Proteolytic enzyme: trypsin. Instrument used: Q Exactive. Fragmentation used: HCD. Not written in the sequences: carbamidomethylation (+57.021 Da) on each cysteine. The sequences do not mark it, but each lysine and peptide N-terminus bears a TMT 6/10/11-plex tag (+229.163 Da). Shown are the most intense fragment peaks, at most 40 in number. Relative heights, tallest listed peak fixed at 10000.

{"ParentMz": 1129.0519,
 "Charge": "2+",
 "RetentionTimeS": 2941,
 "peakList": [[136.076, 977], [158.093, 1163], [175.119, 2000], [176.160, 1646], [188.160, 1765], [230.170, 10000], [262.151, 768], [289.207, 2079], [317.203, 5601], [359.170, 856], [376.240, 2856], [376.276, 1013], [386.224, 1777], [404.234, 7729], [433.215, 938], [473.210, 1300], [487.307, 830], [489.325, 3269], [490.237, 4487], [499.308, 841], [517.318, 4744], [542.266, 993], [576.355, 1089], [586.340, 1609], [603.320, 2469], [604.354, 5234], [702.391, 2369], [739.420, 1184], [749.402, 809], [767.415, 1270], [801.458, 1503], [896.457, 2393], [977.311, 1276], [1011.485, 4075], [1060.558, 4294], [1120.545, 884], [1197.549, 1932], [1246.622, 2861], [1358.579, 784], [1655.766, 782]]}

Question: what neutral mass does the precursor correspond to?
2256.089 Da; that is (m/z − 1.00728) times 2.

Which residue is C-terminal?
The residue is arginine (R).

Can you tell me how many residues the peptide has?
It contains 19 residues.

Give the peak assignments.
y(1) +R 175.119
y(2) +S 262.151
y(4) +GN 433.215
y(5) +G 490.237
y(6) +I 603.320
y(7) +V 702.391
y(8) +V 801.458
y(10) +CV 1060.558
y(12) +AD 1246.622
b(1) +S 317.203
b(2) +S 404.234
b(3) +L 517.318
b(4) +S 604.354
b(5) +Y 767.415
b(6) +E 896.457
b(7) +D 1011.485
b(9) +AD 1197.549
y(1)-NH3 158.093
y(3)-NH3 359.170
y(5)-NH3 473.210
b(2)-H2O 386.224
b(3)-H2O 499.308
b(4)-H2O 586.340
b(5)-H2O 749.402
a(1) 289.207
a(2) 376.240
a(3) 489.325
a(4) 576.355
a(5) 739.420
prec-NH3(2+) 1120.545
immonium Y 136.076
whole tag 230.170

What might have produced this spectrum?
SSLSYEDADCVVVIGGNSR
Match confidence: 99%

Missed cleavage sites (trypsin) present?
The peptide contains none.

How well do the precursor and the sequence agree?
The error is -0.1 ppm, given a calculated m/z of 1129.0520.

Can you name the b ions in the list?
b1, b2, b3, b4, b5, b6, b7 and b9.